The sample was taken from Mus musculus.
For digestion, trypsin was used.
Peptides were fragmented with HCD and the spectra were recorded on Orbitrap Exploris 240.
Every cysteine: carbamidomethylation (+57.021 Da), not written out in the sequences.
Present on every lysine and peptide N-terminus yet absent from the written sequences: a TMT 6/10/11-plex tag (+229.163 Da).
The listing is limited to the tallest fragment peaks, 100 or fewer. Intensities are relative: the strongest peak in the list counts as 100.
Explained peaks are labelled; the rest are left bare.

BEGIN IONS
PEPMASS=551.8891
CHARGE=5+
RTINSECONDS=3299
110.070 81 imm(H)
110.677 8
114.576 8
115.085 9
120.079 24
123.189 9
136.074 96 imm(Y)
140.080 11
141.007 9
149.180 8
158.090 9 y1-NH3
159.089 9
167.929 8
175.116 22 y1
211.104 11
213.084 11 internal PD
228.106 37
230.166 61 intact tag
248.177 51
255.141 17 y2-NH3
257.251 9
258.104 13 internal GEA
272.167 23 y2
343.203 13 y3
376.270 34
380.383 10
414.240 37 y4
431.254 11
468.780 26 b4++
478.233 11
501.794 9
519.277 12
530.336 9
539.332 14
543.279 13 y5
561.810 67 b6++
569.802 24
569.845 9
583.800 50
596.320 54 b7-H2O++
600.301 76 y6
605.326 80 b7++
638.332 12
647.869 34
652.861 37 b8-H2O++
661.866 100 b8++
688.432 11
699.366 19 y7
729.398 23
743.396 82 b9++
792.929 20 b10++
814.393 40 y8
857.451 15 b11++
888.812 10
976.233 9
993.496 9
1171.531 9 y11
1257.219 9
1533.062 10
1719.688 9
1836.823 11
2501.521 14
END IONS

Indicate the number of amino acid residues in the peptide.
Residues: 21.

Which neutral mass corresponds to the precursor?
2754.409 Da, found by subtracting 1.00728 from the m/z and multiplying the difference by 5.

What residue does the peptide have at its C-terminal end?
Arginine, i.e. R.

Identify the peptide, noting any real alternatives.
1. KHPDADSLYVEEVDVGEAAPR, probability 0.90

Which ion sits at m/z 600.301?
Ion y6 is the peak at m/z 600.301: the last 6 residues (GEAAPR), charge 1+.

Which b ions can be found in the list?
b4, b6, b7, b8, b9, b10 and b11.